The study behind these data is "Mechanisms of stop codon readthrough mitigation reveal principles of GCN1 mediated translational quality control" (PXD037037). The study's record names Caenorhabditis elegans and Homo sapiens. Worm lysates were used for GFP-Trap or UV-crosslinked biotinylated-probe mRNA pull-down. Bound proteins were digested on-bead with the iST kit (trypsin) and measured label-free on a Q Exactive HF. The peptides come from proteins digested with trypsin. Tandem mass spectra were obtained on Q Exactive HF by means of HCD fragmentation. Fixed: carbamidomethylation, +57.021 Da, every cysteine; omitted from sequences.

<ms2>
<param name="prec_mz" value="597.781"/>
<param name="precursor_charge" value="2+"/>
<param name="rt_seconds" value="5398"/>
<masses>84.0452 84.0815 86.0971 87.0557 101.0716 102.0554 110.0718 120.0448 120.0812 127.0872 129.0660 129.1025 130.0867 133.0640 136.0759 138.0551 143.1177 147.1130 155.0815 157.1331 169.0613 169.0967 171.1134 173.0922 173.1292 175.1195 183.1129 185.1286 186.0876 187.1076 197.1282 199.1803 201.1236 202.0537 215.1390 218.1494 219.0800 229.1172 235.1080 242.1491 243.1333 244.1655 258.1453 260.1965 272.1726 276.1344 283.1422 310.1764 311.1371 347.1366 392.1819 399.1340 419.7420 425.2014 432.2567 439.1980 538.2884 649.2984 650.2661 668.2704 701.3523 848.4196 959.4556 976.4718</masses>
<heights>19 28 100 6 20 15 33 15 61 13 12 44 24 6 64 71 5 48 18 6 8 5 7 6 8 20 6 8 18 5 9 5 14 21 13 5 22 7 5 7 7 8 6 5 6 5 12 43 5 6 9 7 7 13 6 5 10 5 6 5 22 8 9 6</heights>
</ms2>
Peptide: AM[Oxidation]QFYLDYK
Estimated confidence: 99%
Mods: oxidation on M2
Calculated mass: 1193.5427 Da
Intensity explained: 61%
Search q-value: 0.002
From protein: Probable clathrin heavy chain 1 (chc-1, P34574)
Residues: 1409-1417
Neutral mass: 1193.547 Da
Ion assignments:
y_1 147.1130
y_2 310.1764
y_3 425.2014
y_4 538.2884
y_5 701.3523
y_6 848.4196
y_7 976.4718
b_2 219.0800
b_3 347.1366
y_1-H2O 129.1025
y_1-NH3 130.0867
y_7-NH3 959.4556
b_2-CH4SO 155.0815
b_3-CH4SO 283.1422
int. LD-CO 201.1236
int. LD 229.1172
int. QF 276.1344
int. FY 311.1371
int. YLD 392.1819
int. QFY 439.1980
imm(Q-NH3) 84.0452
imm(K-NH3) 84.0815
imm(L/I) 86.0971
imm(Q) 101.0716
imm(F) 120.0812
imm(Y) 136.0759